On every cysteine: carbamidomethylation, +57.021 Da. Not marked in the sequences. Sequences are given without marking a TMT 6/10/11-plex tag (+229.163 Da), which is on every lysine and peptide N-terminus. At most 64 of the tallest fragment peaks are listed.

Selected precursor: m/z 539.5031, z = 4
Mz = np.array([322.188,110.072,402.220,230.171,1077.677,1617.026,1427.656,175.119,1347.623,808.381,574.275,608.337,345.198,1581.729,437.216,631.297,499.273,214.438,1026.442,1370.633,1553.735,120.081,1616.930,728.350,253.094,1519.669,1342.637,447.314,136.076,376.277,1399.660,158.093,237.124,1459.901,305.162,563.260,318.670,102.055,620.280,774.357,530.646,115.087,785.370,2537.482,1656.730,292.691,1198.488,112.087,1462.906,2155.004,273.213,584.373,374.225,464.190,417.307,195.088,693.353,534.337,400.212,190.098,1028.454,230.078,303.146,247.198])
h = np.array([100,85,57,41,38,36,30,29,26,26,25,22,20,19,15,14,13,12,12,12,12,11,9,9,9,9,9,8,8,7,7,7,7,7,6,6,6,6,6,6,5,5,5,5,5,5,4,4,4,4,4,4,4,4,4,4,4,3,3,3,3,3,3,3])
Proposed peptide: DGPHGDYRGGEGPGHDFR
Conf.: secure, 99%
Modified residues: only the fixed ones
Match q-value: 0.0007
From protein: RNA-binding protein 6 (RBM6, P78332)
Residues: 79-96
Observed mass: 2153.983 Da
Order not shown by the fragments: Y7-R8, G9-E11
Peaks accounted for: 175.119 (y1+); 322.188 (y2+); 437.216 (y3+); 574.275 (y4+); 631.297 (y5+); 728.350 (y6+); 785.370 (y7+); 1028.454 (y10+); 1347.623 (y12+); 1519.669 (y14+); 1656.730 (y15+); 345.198 (b1+); 402.220 (b2+); 499.273 (b3+); 318.670 (b4++); 693.353 (b5+); 808.381 (b6+); 1370.633 (b11+); 1427.656 (b12+); 1581.729 (b14+); 158.093 (y1-NH3+); 305.162 (y2-NH3+); 374.225 (a2+); 1342.637 (a11+); 1399.660 (a12+); 1553.735 (a14+); 2155.004 (p+); 195.088 (internal HG); 253.094 (internal HD); 102.055 (E immonium); 110.072 (H immonium); 112.087 (R-NH3 immonium); 120.081 (F immonium); 136.076 (Y immonium); 230.171 (tag ion)

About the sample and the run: The sample was sourced from Homo sapiens. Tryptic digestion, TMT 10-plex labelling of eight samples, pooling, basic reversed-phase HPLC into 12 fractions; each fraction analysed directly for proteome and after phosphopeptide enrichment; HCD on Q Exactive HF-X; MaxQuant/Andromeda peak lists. Experimental condition: strain: iPSC line with NKX2-1 GFP and SFTPC tdTomato reporters; material: iPSC-derived alveolar epithelial type 2 cells; genotype: doxycycline-inducible KRAS G12D in AAVS1; extract: whole proteome; tmt mix: doxycycline vs vehicle. Cleaved with trypsin. Analysis was carried out on Q Exactive HF-X. Fragments with a clear isotope pattern were recalculated as singly charged ions.